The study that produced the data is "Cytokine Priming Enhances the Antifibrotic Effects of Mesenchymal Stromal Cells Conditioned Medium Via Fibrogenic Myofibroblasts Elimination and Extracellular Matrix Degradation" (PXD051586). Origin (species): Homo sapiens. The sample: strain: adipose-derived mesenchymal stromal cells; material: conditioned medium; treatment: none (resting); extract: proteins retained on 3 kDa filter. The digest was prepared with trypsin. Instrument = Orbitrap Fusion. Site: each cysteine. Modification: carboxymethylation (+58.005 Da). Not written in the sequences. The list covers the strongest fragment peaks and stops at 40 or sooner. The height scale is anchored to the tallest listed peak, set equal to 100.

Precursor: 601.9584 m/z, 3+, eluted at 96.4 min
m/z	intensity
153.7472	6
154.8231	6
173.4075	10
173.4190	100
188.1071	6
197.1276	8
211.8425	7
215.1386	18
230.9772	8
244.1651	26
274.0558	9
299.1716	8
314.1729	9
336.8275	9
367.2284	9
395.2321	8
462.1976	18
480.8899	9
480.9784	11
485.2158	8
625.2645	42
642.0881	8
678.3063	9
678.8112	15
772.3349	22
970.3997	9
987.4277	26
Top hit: ELAVQYLNTFYGCPK (90%)
Modified residues: only the fixed ones; Calculated monoisotopic mass: 1802.8549 Da; Share of listed intensity explained: 46%; Cleavages seen: 6 of 14; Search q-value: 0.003; Species: Homo sapiens
Annotation: 215.1386 a2; 244.1651 y2; 299.1716 internal AVQ; 314.1729 b3; 395.2321 b4-H2O; 462.1976 y4; 485.2158 y8-H2O^2+; 625.2645 y5; 772.3349 y6; 970.3997 y8-NH3; 987.4277 y8